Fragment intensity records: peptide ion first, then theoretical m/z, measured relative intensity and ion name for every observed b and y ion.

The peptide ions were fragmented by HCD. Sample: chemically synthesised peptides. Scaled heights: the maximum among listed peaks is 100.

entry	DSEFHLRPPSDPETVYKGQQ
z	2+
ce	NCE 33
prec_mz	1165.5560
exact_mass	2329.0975
#Peak m/z;I(rel);Ion
147.076;54.05;y1
203.066;7.50;b2
275.135;21.67;y2
332.109;15.38;b3
460.251;100.00;y4
616.236;74.17;b5
623.315;50.39;y5
641.297;63.38;b11^2+
722.383;10.99;y6
729.320;44.85;b6
754.344;48.00;b13^2+
804.868;37.87;b14^2+
854.402;15.81;b15^2+
885.421;94.58;b7
935.934;15.62;b16^2+
1049.526;21.72;y9
1166.559;38.62;b10
END

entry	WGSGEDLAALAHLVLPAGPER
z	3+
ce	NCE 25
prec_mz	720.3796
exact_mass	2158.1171
#Peak m/z;I(rel);Ion
175.119;1.60;y1
244.108;23.79;b2
313.666;12.41;y6^2+
331.140;8.03;b3
370.208;2.71;y7^2+
458.236;2.70;y4
517.204;2.92;b5
529.273;1.88;y5
544.814;8.02;y10^2+
580.333;5.45;y11^2+
604.788;14.75;b12^2+
626.326;48.93;y6
632.231;2.30;b6
636.875;9.25;y12^2+
661.330;13.77;b13^2+
672.393;17.30;y13^2+
707.912;36.16;y14^2+
710.865;20.23;b14^2+
739.410;27.37;y7
764.454;28.64;y15^2+
767.407;11.69;b15^2+
821.967;52.59;y16^2+
838.478;20.07;y8
886.489;15.34;y17^2+
914.999;41.77;y18^2+
951.562;12.32;y9
958.515;88.67;y19^2+
987.026;100.00;y20^2+
1088.621;6.56;y10
1159.658;2.02;y11
END

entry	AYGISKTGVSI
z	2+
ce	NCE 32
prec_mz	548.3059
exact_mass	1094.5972
#Peak m/z;I(rel);Ion
132.102;23.67;y1
219.134;50.34;y2
235.108;64.60;b2
292.129;66.65;b3
402.745;2.38;y8^2+
405.213;2.93;b4
476.271;8.34;y5
492.245;2.92;b5
604.366;17.20;y6
620.340;2.28;b6
691.398;95.26;y7
721.388;3.19;b7
778.409;5.55;b8
804.483;13.57;y8
861.504;100.00;y9
877.478;8.36;b9
964.510;4.41;b10
1024.567;3.07;y10
END

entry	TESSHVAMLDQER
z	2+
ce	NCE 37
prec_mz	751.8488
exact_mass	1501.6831
#Peak m/z;I(rel);Ion
175.119;17.83;y1
231.098;14.53;b2
304.162;2.52;y2
318.130;3.66;b3
405.162;0.48;b4
432.220;38.21;y3
542.221;21.53;b5
547.247;8.95;y4
549.772;8.56;y9^2+
593.288;2.08;y10^2+
636.804;2.19;y11^2+
641.289;10.96;b6
660.331;12.72;y5
712.326;6.24;b7
791.372;24.07;y6
843.367;2.17;b8
862.409;100.00;y7
956.451;2.03;b9
961.477;56.74;y8
1071.478;3.15;b10
1098.536;10.99;y9
1185.568;3.92;y10
1272.600;7.56;y11
END

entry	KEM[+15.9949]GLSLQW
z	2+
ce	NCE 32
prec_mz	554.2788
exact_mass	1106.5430
#Peak m/z;I(rel);Ion
205.097;100.00;y1
333.156;12.37;y2
405.180;9.35;b3
575.286;21.74;b5
662.318;47.68;b6
775.402;44.41;b7
903.460;49.37;b8
END

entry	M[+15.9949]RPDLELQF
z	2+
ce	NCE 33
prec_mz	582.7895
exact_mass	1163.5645
#Peak m/z;I(rel);Ion
166.086;17.88;y1
294.145;6.11;y2
304.144;4.38;b2
315.157;1.77;b5^2+
379.679;8.78;b6^2+
436.221;3.74;b7^2+
516.224;12.46;b4
629.308;16.05;b5
758.350;100.00;b6
871.434;32.64;b7
999.493;8.05;b8
END

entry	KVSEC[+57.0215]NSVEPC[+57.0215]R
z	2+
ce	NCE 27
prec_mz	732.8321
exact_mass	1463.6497
#Peak m/z;I(rel);Ion
175.119;9.37;y1
228.171;17.16;b2
315.203;3.41;b3
335.150;2.01;y2
432.202;85.60;y3
444.245;9.88;b4
511.213;2.78;y8^2+
561.245;27.39;y4
575.734;2.11;y9^2+
604.276;5.75;b5
660.313;12.22;y5
668.785;3.18;y11^2+
718.319;5.50;b6
747.345;16.52;y6
805.351;2.77;b7
861.388;18.16;y7
904.419;10.63;b8
1021.419;31.40;y8
1033.462;44.63;b9
1150.462;16.33;y9
1237.494;100.00;y10
1290.545;5.95;b11
1336.562;26.51;y11
END

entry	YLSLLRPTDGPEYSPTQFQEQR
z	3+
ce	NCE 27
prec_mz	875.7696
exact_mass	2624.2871
#Peak m/z;I(rel);Ion
175.119;3.95;y1
277.155;22.78;b2
303.178;7.12;y2
364.187;7.43;b3
418.206;0.72;y6^2+
432.220;7.40;y3
468.730;1.15;y7^2+
477.271;3.06;b4
517.257;58.64;y8^2+
558.806;1.80;b10^2+
560.279;12.41;y4
560.773;19.20;y9^2+
590.355;2.93;b5
607.332;2.94;b11^2+
642.304;4.56;y10^2+
671.854;20.31;b12^2+
707.347;20.79;y5
746.456;20.26;b6
753.385;13.43;b13^2+
755.352;4.52;y12^2+
783.863;2.41;y13^2+
796.901;20.13;b14^2+
835.406;11.22;y6
845.428;0.80;b15^2+
895.952;1.73;b16^2+
936.453;10.71;y7
940.427;8.96;y16^2+
944.556;2.73;b8
959.981;1.17;b17^2+
1018.477;9.64;y17^2+
1033.506;100.00;y8
1033.515;100.00;b18^2+
1059.583;10.48;b9
1075.019;12.34;y18^2+
1116.605;11.40;b10
1120.538;36.28;y9
1131.561;5.36;y19^2+
1175.077;52.98;y20^2+
1231.619;3.58;y21^2+
1283.601;10.85;y10
1342.700;19.35;b12
1412.644;1.59;y11
1505.763;7.83;b13
1566.718;3.73;y13
1592.796;15.60;b14
END